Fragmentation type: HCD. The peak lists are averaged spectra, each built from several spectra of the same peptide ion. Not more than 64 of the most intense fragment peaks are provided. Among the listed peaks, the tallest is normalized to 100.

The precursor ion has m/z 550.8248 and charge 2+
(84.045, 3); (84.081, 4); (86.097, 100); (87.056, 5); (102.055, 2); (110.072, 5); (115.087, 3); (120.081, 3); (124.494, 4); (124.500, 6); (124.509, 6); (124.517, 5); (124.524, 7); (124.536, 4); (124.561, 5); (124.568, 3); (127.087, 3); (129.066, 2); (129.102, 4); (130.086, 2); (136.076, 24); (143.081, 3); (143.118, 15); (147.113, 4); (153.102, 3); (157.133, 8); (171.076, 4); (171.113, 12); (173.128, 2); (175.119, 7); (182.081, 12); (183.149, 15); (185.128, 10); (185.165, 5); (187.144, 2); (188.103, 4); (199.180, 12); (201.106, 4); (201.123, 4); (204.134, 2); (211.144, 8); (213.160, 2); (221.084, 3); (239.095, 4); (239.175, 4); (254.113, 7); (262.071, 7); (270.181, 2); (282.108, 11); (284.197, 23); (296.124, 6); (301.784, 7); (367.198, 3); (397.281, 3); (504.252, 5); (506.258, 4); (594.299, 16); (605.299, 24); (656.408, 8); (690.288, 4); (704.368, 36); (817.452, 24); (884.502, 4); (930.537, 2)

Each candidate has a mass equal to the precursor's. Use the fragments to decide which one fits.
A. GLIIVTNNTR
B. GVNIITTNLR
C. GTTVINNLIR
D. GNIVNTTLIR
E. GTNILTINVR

(A)
Number of matched b and y ions: 9 for A, 1 for B, 1 for C, 1 for D and 1 for E.

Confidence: 99%
Fragment assignments:
175.119	y_1
504.252	y_4
605.299	y_5
704.368	y_6
817.452	y_7
930.537	y_8
171.113	b_2
284.197	b_3
397.281	b_4
153.102	b_2-H2O
143.118	a_2
173.128	int VT-CO
185.165	int IV-CO
201.123	int VT
213.160	int IV
86.097	imm(L/I)
87.056	imm(N)